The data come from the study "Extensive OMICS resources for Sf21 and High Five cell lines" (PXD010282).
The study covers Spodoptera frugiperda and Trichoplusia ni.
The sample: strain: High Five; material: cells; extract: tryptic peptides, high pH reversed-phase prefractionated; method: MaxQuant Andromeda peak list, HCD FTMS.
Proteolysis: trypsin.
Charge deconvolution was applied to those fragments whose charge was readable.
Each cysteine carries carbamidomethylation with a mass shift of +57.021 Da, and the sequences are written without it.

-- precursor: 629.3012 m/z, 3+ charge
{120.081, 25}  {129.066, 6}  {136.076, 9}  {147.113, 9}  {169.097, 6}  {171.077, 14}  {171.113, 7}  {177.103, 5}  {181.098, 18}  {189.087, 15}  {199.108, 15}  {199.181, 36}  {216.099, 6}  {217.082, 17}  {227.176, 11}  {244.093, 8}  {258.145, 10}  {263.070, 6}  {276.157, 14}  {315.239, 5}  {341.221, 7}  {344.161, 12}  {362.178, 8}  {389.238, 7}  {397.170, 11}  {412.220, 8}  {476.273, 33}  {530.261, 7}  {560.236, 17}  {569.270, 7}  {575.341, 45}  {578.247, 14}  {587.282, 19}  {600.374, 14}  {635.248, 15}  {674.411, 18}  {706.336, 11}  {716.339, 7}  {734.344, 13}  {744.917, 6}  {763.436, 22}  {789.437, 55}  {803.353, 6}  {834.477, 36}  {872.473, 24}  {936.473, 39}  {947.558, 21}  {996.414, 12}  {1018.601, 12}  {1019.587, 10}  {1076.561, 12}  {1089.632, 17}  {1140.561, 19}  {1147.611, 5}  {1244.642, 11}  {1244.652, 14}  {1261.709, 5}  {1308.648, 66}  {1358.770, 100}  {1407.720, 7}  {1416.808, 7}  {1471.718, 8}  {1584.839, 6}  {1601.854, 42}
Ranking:
1. TDPTYPAGFM(+15.99)DVVSIEK, 0.99
PTMs: oxidation on M10; Calculated monoisotopic mass: 1884.8815 Da; Matched intensity: 55%; Bonds covered: 13 of 16; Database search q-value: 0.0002; Residues the ladder does not order: T1-D2, P3-T4, P6-A7
Explained peaks:
* 120.081 = imm(F)
* 129.066 = internal-AG
* 136.076 = imm(Y)
* 147.113 = y1
* 169.097 = internal-PA
* 171.113 = internal-PT-CO
* 181.098 = internal-PT-H2O
* 189.087 = a2
* 199.108 = internal-PT
* 217.082 = b2
* 258.145 = y2-H2O
* 263.070 = internal-M(+15.99)D
* 276.157 = y2
* 389.238 = y3
* 397.170 = b4-H2O
* 476.273 = y4
* 530.261 = internal-PTYPA
* 560.236 = b5-H2O
* 575.341 = y5
* 578.247 = b5
* 587.282 = internal-PTYPAG
* 635.248 = internal-PAGFM(+15.99)D
* 674.411 = y6
* 789.437 = y7
* 803.353 = b8
* 872.473 = y8-CH4SO
* 936.473 = y8
* 1076.561 = y10-CH4SO
* 1140.561 = y10
* 1244.652 = y12-CH4SO
* 1308.648 = y12
* 1407.720 = y13-CH4SO
* 1471.718 = y13